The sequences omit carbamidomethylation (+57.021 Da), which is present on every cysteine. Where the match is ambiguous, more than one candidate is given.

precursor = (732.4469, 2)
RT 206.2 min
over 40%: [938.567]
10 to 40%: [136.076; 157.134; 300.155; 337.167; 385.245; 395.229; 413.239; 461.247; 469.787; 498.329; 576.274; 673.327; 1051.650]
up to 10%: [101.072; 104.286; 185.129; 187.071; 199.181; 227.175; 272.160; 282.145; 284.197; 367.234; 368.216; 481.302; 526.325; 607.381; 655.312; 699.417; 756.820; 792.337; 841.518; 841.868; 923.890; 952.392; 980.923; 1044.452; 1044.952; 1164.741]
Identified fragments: 841.518 (y9) | 938.567 (y10) | 469.787 (y10++) | 1051.650 (y11) | 1164.741 (y12) | 187.071 (b2) | 300.155 (b3) | 413.239 (b4) | 526.325 (b5) | 282.145 (b3-H2O) | 395.229 (b4-H2O) | 272.160 (a3) | 385.245 (a4) | 498.329 (a5) | 199.181 (LI-CO internal) | 227.175 (LI internal) | 284.197 (GLI internal) | 607.381 (PPLSVI internal)
Assignment: EGLILPPLSVIGAGK
Match probability: 90%
PTMs: none
Precursor mass error: +2.3 ppm
Neutral mass: 1462.879 Da
Order taken from the database: E1-G2, P7-K15

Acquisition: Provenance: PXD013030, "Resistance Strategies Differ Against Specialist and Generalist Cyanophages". Experimental condition: organism: Synechococcus; treatment: cyanophage infection. The proteins were cleaved with trypsin. Instrument and fragmentation method: Q Exactive, HCD.